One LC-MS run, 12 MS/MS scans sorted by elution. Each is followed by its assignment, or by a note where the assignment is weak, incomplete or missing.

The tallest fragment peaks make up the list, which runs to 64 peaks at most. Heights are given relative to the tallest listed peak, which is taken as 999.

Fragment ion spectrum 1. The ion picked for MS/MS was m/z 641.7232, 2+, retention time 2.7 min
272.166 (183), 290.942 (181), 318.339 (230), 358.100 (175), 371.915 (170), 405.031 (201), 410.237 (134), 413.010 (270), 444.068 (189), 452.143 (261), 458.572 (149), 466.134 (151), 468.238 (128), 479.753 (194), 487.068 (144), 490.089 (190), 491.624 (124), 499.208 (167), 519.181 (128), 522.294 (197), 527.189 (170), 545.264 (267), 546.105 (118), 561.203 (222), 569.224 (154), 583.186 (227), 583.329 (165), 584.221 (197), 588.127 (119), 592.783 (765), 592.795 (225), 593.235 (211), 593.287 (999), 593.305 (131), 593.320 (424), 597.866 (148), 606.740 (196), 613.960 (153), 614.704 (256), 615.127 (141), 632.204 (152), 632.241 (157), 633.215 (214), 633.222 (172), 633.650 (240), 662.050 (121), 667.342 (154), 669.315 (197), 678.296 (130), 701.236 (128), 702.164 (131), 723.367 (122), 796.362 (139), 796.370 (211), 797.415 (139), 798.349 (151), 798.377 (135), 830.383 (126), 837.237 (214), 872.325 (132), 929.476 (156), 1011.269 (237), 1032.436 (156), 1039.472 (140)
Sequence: Y[+79.9663]Y[+79.9663]QSGDHPR
Certainty: 90%
Alternative assignments: -
Intensity explained: 7%
Bonds covered: 4 of 8
From protein: Serine/threonine-protein kinase LATS1 (LATS1, O95835)
Precursor neutral mass: 1281.432 Da
Order not fixed by the main ion series: G5-H7, P8-R9
Peak annotations: {"1011.269": "b7", "796.370": "y7", "487.068": "b2", "615.127": "b3", "702.164": "b4"}

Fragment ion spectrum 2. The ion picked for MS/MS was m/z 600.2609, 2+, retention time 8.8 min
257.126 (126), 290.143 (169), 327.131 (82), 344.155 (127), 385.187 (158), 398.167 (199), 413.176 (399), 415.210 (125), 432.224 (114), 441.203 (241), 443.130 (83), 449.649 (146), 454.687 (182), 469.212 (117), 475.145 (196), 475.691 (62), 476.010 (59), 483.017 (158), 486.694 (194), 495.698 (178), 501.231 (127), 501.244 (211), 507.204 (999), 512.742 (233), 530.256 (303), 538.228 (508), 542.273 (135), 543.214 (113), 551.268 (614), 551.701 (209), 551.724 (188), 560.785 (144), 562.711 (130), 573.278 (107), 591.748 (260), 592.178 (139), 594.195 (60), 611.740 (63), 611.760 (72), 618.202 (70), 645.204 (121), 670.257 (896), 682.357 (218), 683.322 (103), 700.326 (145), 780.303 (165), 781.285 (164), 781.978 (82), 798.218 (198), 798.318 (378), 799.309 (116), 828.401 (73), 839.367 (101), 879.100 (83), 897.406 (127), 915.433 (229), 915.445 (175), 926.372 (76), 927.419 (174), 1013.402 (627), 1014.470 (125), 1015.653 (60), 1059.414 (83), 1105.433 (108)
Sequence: SVSQQAS[+79.9663]QER
Certainty: 99%
Alternative assignments: -
Intensity explained: 47%
Bonds covered: 5 of 9
From protein: Phosphatidylinositide phosphatase SAC2 (INPP5F, Q9Y2H2)
Precursor neutral mass: 1198.507 Da
Order not fixed by the main ion series: S1-V2, A6-S7, Q8-R10
Peak annotations: {"507.204": "y8^2+", "670.257": "y5", "1013.402": "y8", "551.268": "p-H3PO4^2+", "798.318": "y6", "530.256": "b5", "591.748": "p-NH3^2+", "915.433": "y8-H3PO4", "501.244": "y4-H3PO4", "454.687": "y7-H2O^2+", "927.419": "b9-H3PO4", "780.303": "y6-H2O", "781.285": "y6-NH3", "700.326": "y6-H3PO4", "344.155": "SQQ internal", "257.126": "QQ internal", "432.224": "y3", "926.372": "y7", "828.401": "y7-H3PO4"}

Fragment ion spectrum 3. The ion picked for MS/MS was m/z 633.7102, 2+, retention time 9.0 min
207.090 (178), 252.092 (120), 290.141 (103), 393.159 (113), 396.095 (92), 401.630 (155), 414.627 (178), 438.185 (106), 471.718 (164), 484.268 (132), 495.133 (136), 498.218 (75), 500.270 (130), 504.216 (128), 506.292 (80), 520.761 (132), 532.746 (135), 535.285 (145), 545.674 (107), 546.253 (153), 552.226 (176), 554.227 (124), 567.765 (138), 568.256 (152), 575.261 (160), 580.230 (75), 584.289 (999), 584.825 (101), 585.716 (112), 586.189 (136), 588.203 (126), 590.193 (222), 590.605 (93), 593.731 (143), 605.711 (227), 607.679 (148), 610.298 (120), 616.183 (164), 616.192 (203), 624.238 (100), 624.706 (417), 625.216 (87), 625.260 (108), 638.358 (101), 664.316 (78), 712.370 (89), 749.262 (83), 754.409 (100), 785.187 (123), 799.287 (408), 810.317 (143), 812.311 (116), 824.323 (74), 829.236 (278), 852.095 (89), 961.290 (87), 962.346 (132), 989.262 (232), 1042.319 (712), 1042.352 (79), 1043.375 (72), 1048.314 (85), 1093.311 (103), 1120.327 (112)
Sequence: SHY[+79.9663]SC[+57.0215]GGC[+57.0215]MK
Certainty: 98%
Alternative assignments: -
Intensity explained: 28%
Bonds covered: 6 of 9
From protein: Zinc finger protein 552 (ZNF552, Q9H707)
Precursor neutral mass: 1265.406 Da
Order not fixed by the main ion series: S4-C5, M9-K10
Peak annotations: {"1042.319": "y8", "624.706": "p-H2O^2+", "799.287": "y7", "829.236": "b7", "989.262": "b8", "590.193": "y9^2+", "207.090": "b2-H2O", "552.226": "y5", "495.133": "b8^2+", "438.185": "y3"}

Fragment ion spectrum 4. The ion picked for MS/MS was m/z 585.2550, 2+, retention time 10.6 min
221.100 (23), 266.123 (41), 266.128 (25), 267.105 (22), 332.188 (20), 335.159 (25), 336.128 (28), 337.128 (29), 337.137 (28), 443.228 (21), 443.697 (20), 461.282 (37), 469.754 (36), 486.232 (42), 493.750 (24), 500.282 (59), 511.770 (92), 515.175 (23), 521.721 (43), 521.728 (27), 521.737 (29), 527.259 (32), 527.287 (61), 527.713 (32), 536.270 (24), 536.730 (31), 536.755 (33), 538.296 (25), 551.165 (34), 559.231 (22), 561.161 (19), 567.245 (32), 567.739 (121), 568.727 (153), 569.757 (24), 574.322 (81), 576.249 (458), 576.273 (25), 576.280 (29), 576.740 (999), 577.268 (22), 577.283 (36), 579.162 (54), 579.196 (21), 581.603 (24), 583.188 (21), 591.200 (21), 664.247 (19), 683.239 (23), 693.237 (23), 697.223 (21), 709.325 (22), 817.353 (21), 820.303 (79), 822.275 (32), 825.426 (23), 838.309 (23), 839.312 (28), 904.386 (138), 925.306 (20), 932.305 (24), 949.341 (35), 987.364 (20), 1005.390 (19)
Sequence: QHSY[+79.9663]IEQGK
Certainty: 99%
Alternative assignments: -
Intensity explained: 56%
Bonds covered: 4 of 8
From protein: Transcriptional repressor CTCF (CTCF, P49711)
Precursor neutral mass: 1168.495 Da
Order not fixed by the main ion series: Q1-H2, I5-E6, Q7-K9
Peak annotations: {"576.740": "p-NH3^2+", "576.249": "p-H2O^2+", "904.386": "y7", "574.322": "y5", "820.303": "b6-H2O", "579.162": "b4-NH3", "266.123": "b2", "949.341": "b7-NH3", "336.128": "b3-NH3", "536.270": "p-H3PO4^2+", "838.309": "b6", "817.353": "y6", "443.228": "y4-H2O", "332.188": "y3", "443.697": "y7-H2O^2+", "1005.390": "b8-H2O"}

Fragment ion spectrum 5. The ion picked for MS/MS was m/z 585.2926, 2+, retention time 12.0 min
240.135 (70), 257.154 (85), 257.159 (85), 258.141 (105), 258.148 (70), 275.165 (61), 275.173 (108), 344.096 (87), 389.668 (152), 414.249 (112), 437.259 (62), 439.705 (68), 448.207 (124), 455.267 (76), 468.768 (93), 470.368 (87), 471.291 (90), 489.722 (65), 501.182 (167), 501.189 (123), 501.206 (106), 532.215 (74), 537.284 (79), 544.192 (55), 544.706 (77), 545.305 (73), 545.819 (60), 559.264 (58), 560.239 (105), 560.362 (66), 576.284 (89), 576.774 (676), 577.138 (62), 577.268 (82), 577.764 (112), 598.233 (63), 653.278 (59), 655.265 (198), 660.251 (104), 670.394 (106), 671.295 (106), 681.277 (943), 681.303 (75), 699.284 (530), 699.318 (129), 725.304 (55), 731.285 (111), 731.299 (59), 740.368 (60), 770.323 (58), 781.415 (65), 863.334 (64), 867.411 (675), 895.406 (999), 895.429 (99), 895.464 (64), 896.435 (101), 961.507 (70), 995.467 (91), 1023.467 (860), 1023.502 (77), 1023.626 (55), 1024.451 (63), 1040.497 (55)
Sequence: Y[+79.9663]TRPTPVQK
Certainty: 95%
Alternative assignments: -
Intensity explained: 61%
Bonds covered: 5 of 8
Precursor neutral mass: 1168.571 Da
Order not fixed by the main ion series: Y1-R3, P6-V7
Peak annotations: {"895.406": "b7", "681.277": "b5-H2O", "1023.467": "b8", "576.774": "p-NH3^2+", "867.411": "a7", "699.284": "b5", "389.668": "b6-H2O^2+", "448.207": "b7^2+", "501.189": "b3", "275.173": "y2", "671.295": "a5", "995.467": "a8", "471.291": "y4", "576.284": "p-H2O^2+", "257.159": "y2-H2O", "455.267": "y8-NH3^2+", "258.148": "y2-NH3", "598.233": "b4"}

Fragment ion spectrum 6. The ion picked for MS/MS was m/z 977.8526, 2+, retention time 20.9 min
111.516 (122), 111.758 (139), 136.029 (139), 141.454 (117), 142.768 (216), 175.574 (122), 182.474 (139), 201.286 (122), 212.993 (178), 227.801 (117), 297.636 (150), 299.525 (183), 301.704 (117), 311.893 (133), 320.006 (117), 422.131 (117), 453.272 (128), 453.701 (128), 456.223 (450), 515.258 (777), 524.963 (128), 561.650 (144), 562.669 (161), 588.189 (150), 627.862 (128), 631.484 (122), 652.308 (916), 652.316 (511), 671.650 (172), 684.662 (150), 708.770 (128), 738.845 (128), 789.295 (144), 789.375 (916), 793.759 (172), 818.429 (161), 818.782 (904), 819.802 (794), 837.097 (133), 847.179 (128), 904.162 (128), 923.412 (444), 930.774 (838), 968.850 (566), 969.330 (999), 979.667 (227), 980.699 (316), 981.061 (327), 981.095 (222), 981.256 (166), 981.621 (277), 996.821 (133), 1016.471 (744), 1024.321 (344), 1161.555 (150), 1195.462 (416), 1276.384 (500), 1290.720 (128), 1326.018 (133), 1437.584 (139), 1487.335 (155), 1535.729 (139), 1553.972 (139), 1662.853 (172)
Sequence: DWQS[+79.9663]YY[+79.9663]YHHPQDR
Certainty: 30%
Alternative assignments: DWQSY[+79.9663]Y[+79.9663]YHHPQDR - 25%; DWQS[+79.9663]YYY[+79.9663]HHPQDR - 15%; DWQS[+79.9663]Y[+79.9663]YYHHPQDR - 10%
Localization is not certain.
Precursor neutral mass: 1953.691 Da
Peak annotations under the best match: {"969.330": "p-NH3^2+", "789.375": "y6", "818.782": "y11-NH3^2+", "515.258": "y4", "968.850": "p-H2O^2+", "652.316": "y5", "1195.462": "y8"}

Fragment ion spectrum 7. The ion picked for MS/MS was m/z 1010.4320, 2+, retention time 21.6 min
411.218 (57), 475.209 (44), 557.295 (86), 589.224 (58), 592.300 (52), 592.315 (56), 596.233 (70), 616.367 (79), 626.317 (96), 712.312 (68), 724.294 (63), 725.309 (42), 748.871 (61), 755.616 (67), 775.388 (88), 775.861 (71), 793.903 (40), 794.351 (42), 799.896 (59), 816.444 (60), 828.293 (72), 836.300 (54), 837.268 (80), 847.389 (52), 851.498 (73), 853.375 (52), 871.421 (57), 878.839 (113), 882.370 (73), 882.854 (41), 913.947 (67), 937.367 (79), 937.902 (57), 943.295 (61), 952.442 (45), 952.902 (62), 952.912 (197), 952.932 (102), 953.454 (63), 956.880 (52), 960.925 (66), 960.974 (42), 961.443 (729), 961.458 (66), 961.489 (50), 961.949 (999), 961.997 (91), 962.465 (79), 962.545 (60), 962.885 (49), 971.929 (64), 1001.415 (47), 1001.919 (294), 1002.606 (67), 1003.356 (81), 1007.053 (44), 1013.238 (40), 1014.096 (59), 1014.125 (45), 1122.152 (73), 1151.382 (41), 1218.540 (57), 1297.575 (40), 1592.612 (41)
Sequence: VETVS[+79.9663]QPSES[+79.9663]PKDTIDK
Certainty: 50%
Alternative assignments: VETVS[+79.9663]QPS[+79.9663]ESPKDTIDK - 15%; VET[+79.9663]VSQPSES[+79.9663]PKDTIDK - 10%; VETVSQPS[+79.9663]ES[+79.9663]PKDTIDK - 5%
Localization is not certain.
From protein: Protein SCAF11 (SCAF11, Q99590)
Precursor neutral mass: 2018.849 Da
Peak annotations under the best match: {"961.949": "p-H3PO4^2+ isotope", "961.443": "p-H3PO4^2+", "1001.919": "p-NH3^2+", "626.317": "b6-H3PO4", "937.367": "b16^2+", "596.233": "b5", "724.294": "b6", "816.444": "y7", "411.218": "b4-H2O", "847.389": "y15-H3PO4^2+", "1001.415": "p-H2O^2+"}

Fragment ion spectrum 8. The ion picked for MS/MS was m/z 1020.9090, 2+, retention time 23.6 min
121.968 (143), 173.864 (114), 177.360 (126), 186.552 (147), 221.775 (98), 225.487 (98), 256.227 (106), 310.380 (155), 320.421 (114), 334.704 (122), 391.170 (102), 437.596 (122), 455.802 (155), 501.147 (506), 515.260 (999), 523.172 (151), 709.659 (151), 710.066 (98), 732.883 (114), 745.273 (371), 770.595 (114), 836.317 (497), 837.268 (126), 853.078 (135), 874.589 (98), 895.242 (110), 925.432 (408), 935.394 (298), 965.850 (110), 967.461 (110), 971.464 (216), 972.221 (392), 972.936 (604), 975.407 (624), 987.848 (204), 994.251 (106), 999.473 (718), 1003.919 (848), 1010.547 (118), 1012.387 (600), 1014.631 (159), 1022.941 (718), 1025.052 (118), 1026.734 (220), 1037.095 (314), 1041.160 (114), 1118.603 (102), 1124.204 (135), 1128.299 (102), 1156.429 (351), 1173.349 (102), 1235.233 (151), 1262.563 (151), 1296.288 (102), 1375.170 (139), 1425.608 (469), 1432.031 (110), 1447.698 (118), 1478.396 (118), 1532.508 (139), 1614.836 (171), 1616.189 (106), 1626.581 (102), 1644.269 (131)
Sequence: MLQY[+79.9663]EC[+57.0215]HPQVC[+57.0215]PAGDR
Certainty: 90%
Alternative assignments: -
Intensity explained: 21%
Bonds covered: 4 of 15
From protein: Histone-lysine N-methyltransferase NSD3 (NSD3, Q9BZ95)
Precursor neutral mass: 2039.803 Da
Order not fixed by the main ion series: M1-Y4, C6-H7, P8-C11, P12-R16
Peak annotations: {"515.260": "y5", "999.473": "y9", "1012.387": "p-NH3^2+", "1425.608": "y12", "745.273": "b5"}

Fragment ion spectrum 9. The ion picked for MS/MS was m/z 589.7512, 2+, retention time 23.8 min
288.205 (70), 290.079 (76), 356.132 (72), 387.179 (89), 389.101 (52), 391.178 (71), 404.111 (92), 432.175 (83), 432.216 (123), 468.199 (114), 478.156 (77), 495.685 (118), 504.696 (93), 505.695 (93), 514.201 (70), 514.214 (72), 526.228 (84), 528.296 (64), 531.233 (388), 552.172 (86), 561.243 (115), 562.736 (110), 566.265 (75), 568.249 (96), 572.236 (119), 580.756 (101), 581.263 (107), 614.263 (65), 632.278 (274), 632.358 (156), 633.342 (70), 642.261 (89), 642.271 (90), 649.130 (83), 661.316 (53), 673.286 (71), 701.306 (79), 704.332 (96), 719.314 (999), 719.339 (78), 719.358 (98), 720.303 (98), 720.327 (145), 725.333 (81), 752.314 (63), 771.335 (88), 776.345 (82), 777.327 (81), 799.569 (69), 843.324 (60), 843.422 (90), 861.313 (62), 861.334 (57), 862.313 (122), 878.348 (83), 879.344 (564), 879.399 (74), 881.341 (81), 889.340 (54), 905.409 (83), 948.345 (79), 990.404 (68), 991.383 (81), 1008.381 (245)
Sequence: GLEC[+57.0215]STLY[+79.9663]R
Certainty: 99%
Alternative assignments: -
Intensity explained: 42%
Bonds covered: 6 of 8
From protein: Phosphatidylinositol 3-kinase regulatory subunit alpha (PIK3R1, P27986)
Precursor neutral mass: 1177.488 Da
Order not fixed by the main ion series: L7-R9
Peak annotations: {"719.314": "y5", "879.344": "y6", "531.233": "y3", "632.278": "y4", "1008.381": "y7", "862.313": "y6-NH3", "561.243": "y8^2+", "504.696": "y7^2+", "701.306": "y5-H2O", "290.079": "EC[+57.0215] internal", "514.201": "y3-NH3", "614.263": "y4-H2O", "861.334": "y6-H2O"}

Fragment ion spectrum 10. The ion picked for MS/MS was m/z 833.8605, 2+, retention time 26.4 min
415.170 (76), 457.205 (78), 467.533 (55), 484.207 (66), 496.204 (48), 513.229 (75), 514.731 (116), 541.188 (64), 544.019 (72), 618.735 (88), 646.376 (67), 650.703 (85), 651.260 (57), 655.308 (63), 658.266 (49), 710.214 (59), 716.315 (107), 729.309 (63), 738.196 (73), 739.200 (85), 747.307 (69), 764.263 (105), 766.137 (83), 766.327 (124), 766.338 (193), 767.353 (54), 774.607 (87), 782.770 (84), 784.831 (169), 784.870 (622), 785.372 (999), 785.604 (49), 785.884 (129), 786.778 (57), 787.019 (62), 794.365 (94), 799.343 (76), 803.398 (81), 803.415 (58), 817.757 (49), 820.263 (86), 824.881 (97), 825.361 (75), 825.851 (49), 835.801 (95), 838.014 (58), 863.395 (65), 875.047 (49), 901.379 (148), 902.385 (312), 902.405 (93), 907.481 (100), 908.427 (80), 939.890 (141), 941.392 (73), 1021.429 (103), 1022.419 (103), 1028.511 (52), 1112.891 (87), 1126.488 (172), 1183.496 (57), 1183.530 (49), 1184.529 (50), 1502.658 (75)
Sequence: APEDAGPQPGS[+79.9663]YEIR
Certainty: 70%
Alternative assignments: APEDAGPQPGSY[+79.9663]EIR - 20%
Localization is not certain.
From protein: Heme-binding protein 2 (HEBP2, Q9Y5Z4)
Precursor neutral mass: 1665.706 Da
Peak annotations under the best match: {"785.372": "p-H3PO4^2+ isotope", "784.870": "p-H3PO4^2+", "766.338": "b8", "1126.488": "y9", "901.379": "y7", "902.405": "b10-H2O", "803.398": "y7-H3PO4", "825.361": "p-NH3^2+", "747.307": "y5", "484.207": "b5", "863.395": "b9", "729.309": "y5-H2O", "1028.511": "y9-H3PO4", "1184.529": "y10 isotope", "1183.530": "y10"}

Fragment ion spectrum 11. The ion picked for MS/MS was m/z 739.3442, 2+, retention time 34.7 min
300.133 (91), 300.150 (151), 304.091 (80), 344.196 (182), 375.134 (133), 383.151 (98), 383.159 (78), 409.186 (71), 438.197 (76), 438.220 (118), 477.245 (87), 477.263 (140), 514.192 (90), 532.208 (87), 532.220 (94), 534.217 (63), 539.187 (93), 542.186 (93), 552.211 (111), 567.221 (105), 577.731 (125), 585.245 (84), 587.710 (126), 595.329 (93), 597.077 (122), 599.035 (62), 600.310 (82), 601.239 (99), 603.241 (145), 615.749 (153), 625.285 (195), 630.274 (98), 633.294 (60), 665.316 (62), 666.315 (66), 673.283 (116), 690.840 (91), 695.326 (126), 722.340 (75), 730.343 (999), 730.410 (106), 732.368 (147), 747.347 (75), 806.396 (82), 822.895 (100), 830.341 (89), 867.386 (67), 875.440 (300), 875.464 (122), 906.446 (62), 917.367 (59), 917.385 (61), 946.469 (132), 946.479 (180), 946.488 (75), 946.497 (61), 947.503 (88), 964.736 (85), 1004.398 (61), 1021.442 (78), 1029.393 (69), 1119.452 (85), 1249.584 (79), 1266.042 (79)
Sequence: EVGDMAPIY[+79.9663]FKK
Certainty: 90%
Alternative assignments: -
Intensity explained: 37%
Bonds covered: 4 of 11
From protein: CWF19-like protein 2 (CWF19L2, Q2TBE0)
Precursor neutral mass: 1476.674 Da
Order not fixed by the main ion series: E1-V2, G3-M5, P7-I8, Y9-K12
Peak annotations: {"730.343": "p-H2O^2+", "875.440": "y6", "625.285": "y10^2+", "946.479": "y7", "603.241": "b6", "375.134": "GDMA internal", "438.220": "y6^2+", "601.239": "PIY[+79.9663]F internal", "514.192": "b5-H2O", "532.208": "b5", "585.245": "b6-H2O", "1249.584": "y10", "383.159": "b4-H2O", "666.315": "y11-NH3^2+", "665.316": "y4"}

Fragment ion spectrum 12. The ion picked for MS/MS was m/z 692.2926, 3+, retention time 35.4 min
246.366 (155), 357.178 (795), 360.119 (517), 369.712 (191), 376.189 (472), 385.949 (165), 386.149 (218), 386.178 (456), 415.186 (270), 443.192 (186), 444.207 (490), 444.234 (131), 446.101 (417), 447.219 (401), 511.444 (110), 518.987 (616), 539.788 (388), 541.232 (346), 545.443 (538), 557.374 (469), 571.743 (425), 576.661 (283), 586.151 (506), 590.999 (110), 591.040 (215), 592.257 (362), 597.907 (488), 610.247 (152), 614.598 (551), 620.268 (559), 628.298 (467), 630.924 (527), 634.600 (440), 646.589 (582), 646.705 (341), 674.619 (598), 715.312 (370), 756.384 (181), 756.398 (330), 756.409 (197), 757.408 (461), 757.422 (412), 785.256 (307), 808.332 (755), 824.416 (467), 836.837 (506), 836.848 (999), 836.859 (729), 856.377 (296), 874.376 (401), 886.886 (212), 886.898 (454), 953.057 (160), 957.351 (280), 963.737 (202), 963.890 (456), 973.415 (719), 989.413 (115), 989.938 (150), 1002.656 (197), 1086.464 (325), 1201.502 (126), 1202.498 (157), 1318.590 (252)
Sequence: ESSVGGEDLDSY[+79.9663]PDFLHK
Certainty: 90%
Alternative assignments: -
Intensity explained: 21%
Bonds covered: 8 of 17
From protein: Zinc finger protein 644 (ZNF644, Q9H582)
Precursor neutral mass: 2073.856 Da
Order not fixed by the main ion series: S3-V4, G6-E7, D8-L9, S11-Y12, P13-K18
Peak annotations: {"836.848": "y14^2+", "808.332": "y13^2+", "973.415": "y17^2+", "620.268": "y16^3+", "874.376": "b9", "715.312": "y11^2+", "1086.464": "y8", "856.377": "b9-H2O", "756.409": "y6", "1202.498": "y9 isotope", "1201.502": "y9", "989.413": "b10"}

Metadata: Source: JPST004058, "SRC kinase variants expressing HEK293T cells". The sample analysed here came from Homo sapiens. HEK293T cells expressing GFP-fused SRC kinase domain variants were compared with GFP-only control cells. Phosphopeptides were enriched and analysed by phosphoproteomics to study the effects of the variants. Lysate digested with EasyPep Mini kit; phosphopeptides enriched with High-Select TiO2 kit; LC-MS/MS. The sample: strain: HEK293T; material: cell lysate; extract: TiO2 phosphopeptide enrichment. Protease used: trypsin.